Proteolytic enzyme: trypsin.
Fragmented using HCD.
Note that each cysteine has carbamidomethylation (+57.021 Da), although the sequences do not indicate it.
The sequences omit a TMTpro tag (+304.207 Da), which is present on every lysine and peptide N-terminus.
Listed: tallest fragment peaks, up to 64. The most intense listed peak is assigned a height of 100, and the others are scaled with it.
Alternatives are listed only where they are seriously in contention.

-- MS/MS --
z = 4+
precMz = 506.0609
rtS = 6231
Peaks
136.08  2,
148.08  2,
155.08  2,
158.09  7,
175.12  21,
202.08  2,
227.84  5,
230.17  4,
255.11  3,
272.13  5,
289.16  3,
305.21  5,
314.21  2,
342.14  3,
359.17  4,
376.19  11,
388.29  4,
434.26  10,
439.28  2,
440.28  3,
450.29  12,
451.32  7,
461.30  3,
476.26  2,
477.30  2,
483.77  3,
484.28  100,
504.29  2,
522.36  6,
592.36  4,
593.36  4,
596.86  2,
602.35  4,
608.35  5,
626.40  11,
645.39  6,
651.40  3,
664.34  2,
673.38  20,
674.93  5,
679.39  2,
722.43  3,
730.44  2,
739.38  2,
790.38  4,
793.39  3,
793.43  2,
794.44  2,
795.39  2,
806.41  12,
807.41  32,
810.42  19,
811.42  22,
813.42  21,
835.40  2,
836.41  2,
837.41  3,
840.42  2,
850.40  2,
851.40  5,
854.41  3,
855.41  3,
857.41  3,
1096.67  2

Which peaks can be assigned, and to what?
305.21 → tag ion
434.26 → b1
450.29 → y7 3+
451.32 → y1
477.30 → a2
522.36 → y2
602.35 → b3
626.40 → y6 2+
645.39 → a4
651.40 → y3
673.38 → b4
674.93 → y7 2+
722.43 → y4

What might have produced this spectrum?
1) EAPAPPKAEAK - very strong

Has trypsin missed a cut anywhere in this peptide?
1, C-terminal to K7.

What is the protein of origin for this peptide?
Large ribosomal subunit protein uL23 (RPL23A, P62750), residues 8 to 18.

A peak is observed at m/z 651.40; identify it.
The signal at m/z 651.40 corresponds to y3, namely the last 3 residues (EAK), charge 1+.